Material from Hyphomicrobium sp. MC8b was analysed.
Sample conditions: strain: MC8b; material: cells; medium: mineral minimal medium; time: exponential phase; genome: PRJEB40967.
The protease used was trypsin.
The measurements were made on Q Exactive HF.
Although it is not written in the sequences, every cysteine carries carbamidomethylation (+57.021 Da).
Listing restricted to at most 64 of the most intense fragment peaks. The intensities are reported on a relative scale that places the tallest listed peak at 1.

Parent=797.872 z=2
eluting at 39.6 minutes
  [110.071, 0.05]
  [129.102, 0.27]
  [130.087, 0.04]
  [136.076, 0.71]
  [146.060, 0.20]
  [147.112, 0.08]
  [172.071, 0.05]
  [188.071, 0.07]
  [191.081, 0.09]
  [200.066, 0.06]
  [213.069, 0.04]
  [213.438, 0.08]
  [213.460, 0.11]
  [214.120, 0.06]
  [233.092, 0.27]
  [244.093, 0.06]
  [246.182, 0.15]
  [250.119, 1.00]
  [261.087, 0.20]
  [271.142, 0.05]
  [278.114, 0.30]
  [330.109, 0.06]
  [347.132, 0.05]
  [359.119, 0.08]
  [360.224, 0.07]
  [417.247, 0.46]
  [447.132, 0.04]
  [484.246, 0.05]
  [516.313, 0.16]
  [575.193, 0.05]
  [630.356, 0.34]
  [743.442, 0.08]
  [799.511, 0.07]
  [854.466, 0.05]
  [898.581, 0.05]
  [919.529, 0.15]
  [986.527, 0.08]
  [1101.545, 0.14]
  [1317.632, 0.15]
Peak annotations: 147.112 y1+, 246.182 y2+, 360.224 y3+, 417.247 y4+, 516.313 y5+, 630.356 y6+, 743.442 y7+, 986.527 y9+, 1101.545 y10+, 1317.632 y12+, 278.114 b2+, 129.102 y1-H2O+, 130.087 y1-NH3+, 854.466 y8-NH3+, 261.087 b2-NH3+, 347.132 b3-H2O+, 250.119 a2+, 172.071 internal-GN, 214.120 internal-NV, 244.093 internal-DQ, 271.142 internal-NVG, 359.119 internal-DDQ, 136.076 imm Y
Rank 1: NYSEDDQINVGNVK (0.99)
PTMs: none
Chemical formula: C66H103N19O27
Theoretical neutral mass: 1593.7271 Da
Matched intensity: 76%
From protein: Methanol dehydrogenase (Cytochrome) large subunit apoprotein (SAMN04488557_2193, A0A1I7NHC5)
Cleavage: one end was not made by the enzyme